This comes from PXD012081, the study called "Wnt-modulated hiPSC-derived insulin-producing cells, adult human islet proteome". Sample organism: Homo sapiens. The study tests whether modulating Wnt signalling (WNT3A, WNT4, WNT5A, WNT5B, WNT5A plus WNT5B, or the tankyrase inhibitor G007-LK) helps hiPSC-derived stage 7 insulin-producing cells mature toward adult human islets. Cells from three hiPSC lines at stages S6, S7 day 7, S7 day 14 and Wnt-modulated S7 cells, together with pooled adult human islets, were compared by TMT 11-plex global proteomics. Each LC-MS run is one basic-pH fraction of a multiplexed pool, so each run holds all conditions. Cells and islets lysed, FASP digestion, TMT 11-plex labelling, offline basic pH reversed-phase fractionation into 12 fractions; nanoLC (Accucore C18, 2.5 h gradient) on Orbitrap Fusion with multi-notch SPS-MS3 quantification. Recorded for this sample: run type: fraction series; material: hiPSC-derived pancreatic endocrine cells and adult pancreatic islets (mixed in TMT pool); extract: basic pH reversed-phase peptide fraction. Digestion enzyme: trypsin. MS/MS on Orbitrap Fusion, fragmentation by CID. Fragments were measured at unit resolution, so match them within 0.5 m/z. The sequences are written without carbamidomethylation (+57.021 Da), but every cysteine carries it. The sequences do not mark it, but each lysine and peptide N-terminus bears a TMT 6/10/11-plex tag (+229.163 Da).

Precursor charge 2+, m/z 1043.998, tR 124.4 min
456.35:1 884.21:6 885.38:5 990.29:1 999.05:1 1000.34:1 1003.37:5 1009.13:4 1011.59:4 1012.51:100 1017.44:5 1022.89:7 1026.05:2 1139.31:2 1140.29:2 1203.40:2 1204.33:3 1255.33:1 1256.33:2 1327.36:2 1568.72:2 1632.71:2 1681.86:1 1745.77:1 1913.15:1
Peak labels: 884.21: y6 | 1017.44: b9 | 1203.40: b11 +AD
Proposed peptide: LLGTM(ox)AGGAADCSFWER (highly likely)
Calculated monoisotopic mass: 2085.9815 Da
Explained intensity: 8%
Species: Homo sapiens
Measured neutral mass: 2085.981 Da